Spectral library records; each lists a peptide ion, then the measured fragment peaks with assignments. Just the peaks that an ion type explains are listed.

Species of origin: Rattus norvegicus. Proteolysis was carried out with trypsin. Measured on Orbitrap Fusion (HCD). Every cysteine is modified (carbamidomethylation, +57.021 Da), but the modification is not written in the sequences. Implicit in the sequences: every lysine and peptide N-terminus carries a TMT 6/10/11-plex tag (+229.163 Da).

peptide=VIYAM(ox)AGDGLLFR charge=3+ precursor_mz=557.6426
BEGIN PEAKS
120.0806(13) "immonium F"
136.0755(21) "immonium Y"
158.0922(4) "y1-NH3"
175.1188(18) "y1"
191.0847(3) "internal AM(ox)-CO"
219.0796(3) "internal AM(ox)"
230.0771(2) "internal GDG"
230.1700(19) "tag ion"
284.1967(4) "internal GLL"
286.1398(3) "internal DGL"
301.2436(10) "a1"
305.1608(11) "y2-NH3"
322.1873(9) "y2"
329.2386(27) "b1"
343.1612(3) "internal GDGL"
414.3284(7) "a2"
418.2448(5) "y3-NH3"
435.2712(15) "y3"
442.3229(58) "b2"
536.3105(3) "precursor-CH4SO^3+"
536.6448(5) "precursor-CH4SO^3+ iso1"
548.3559(5) "y4"
577.3915(11) "a3"
605.3829(100) "b3"
648.4288(8) "a4"
676.4233(81) "b4"
720.4040(13) "y6"
759.4609(4) "b5-CH4SO"
777.4251(30) "y7"
823.4585(6) "b5"
830.4517(2) "y8-H2O"
848.4621(25) "y8"
931.4997(4) "y9-CH4SO"
END PEAKS
How sure: 99%

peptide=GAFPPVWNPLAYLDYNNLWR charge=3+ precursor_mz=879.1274
BEGIN PEAKS
136.0757(8) "immonium Y"
159.0917(44) "immonium W"
175.1190(11) "y1"
183.1492(17) "internal PL-CO"
211.1442(11) "internal PL"
229.0931(2) "internal NN"
230.1703(5) "tag ion"
278.1137(4) "internal YN"
282.1814(10) "internal PLA"
287.1920(3) "b1"
294.1815(4) "internal PPV"
301.1298(8) "internal WN"
325.1876(3) "internal NPL"
330.2342(7) "a2"
344.1721(4) "y2-NH3"
358.2294(22) "b2"
361.1989(7) "y2"
392.1572(3) "internal YNN"
392.1822(3) "internal YLD"
474.2827(3) "y3"
477.3029(15) "a3"
480.2610(4) "internal PPVW"
505.2979(100) "b3"
571.2990(2) "y4-NH3"
588.3254(3) "y4"
594.3041(9) "internal PPVWN"
602.3508(12) "b4"
685.3429(2) "y5-NH3"
702.3688(4) "y5"
770.4772(20) "a6"
798.4719(46) "b6"
865.4318(26) "y6"
956.5556(4) "a7"
980.4587(15) "y7"
984.5508(6) "b7"
1093.5426(10) "y8"
1098.5936(13) "b8"
1256.6061(12) "y9"
1327.6426(12) "y10"
1440.7253(3) "y11"
1537.7810(6) "y12"
END PEAKS
How sure: 99%

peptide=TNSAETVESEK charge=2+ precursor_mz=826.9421
BEGIN PEAKS
230.1700(100) "tag ion"
303.2230(15) "a1"
331.2180(17) "b1"
376.2764(25) "y1"
417.2668(4) "a2"
445.2610(14) "b2"
504.2989(17) "a3"
532.2931(20) "b3"
575.3356(8) "a4"
592.3503(15) "y3"
603.3296(12) "b4"
704.3798(10) "a5"
721.3917(6) "y4"
732.3740(22) "b5"
805.4269(5) "a6"
815.4125(5) "b6-H2O"
820.4614(3) "y5"
833.4207(12) "b6"
921.5087(4) "y6"
1061.5287(5) "b8"
END PEAKS
How sure: 99%

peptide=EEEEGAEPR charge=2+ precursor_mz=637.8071
BEGIN PEAKS
157.1084(1) "y1-H2O"
158.0924(7) "y1-NH3"
175.1190(23) "y1"
230.1703(12) "tag ion"
241.0821(2) "internal EE-H2O"
254.1613(5) "y2-H2O"
255.1453(29) "y2-NH3"
259.0926(2) "internal EE"
272.1719(100) "y2"
331.2184(7) "a1"
359.2135(12) "b1"
370.1250(1) "internal EEE-H2O"
383.2045(1) "y3-H2O"
388.1358(1) "internal EEE"
460.2611(4) "a2"
472.2523(1) "y4"
488.2562(11) "b2"
529.2735(13) "y5"
589.3040(6) "a3"
617.2991(16) "b3"
628.8026(3) "precursor-H2O^2+"
658.3162(7) "y6"
718.3469(6) "a4"
746.3416(15) "b4"
775.3666(2) "a5"
785.3510(1) "b5-H2O"
787.3588(7) "y7"
803.3631(33) "b5"
846.4052(18) "a6"
856.3884(1) "b6-H2O"
874.4002(31) "b6"
898.3885(1) "y8-H2O"
916.4006(9) "y8"
975.4474(14) "a7"
985.4313(2) "b7-H2O"
1003.4421(35) "b7"
END PEAKS
How sure: 99%